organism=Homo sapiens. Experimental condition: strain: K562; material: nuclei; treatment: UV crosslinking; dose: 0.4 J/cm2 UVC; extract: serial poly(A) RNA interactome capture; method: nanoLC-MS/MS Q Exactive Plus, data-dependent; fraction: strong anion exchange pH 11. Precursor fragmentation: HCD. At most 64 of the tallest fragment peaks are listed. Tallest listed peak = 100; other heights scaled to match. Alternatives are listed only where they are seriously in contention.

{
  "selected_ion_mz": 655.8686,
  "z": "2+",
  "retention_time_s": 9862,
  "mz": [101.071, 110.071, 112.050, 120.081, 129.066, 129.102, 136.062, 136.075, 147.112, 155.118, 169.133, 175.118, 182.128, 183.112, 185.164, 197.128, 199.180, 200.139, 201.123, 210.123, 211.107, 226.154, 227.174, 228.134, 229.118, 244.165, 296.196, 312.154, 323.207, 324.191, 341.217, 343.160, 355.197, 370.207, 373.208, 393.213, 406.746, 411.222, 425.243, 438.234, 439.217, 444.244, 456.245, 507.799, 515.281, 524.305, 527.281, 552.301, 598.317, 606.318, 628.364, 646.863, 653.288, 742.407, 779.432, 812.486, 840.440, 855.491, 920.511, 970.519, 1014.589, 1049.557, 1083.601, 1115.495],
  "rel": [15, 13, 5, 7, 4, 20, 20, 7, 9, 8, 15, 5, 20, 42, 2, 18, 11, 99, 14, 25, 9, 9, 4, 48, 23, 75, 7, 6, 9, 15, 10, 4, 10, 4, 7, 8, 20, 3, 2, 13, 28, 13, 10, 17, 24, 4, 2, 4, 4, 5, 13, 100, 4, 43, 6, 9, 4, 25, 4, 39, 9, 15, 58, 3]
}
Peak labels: 147.112 = y1, 244.165 = y2, 373.208 = y3, 444.244 = y4, 515.281 = y5, 628.364 = y6, 742.407 = y7, 855.491 = y8, 970.519 = y9, 1083.601 = y10, 228.134 = b2, 341.217 = b3, 456.245 = b4, 129.102 = y1-H2O, 226.154 = y2-H2O, 355.197 = y3-H2O, 210.123 = b2-H2O, 211.107 = b2-NH3, 323.207 = b3-H2O, 324.191 = b3-NH3, 438.234 = b4-H2O, 439.217 = b4-NH3, 552.301 = b5-NH3, 779.432 = b7-NH3, 920.511 = b9-H2O, 1049.557 = b10-H2O, 101.071 = a1, 200.139 = a2, 646.863 = precursor-H2O(2+), 201.123 = internal LD-CO, 229.118 = internal LD, 343.160 = internal DIN, 370.207 = internal NLAA
Peptide call: QVLDINLAAEPK
Estimated confidence: near certain, 99%
Other contenders: none
Modified residues: none
Elemental formula: C58H99N15O19
Intensity explained: 73%
Backbone bonds with an ion: 10 of 11
Source protein: Heterogeneous nuclear ribonucleoproteins C1/C2 (HNRNPC, P07910)
Position in protein: 78-89
Neutral mass: 1309.723 Da
Order not fixed by the main ion series: Q1-V2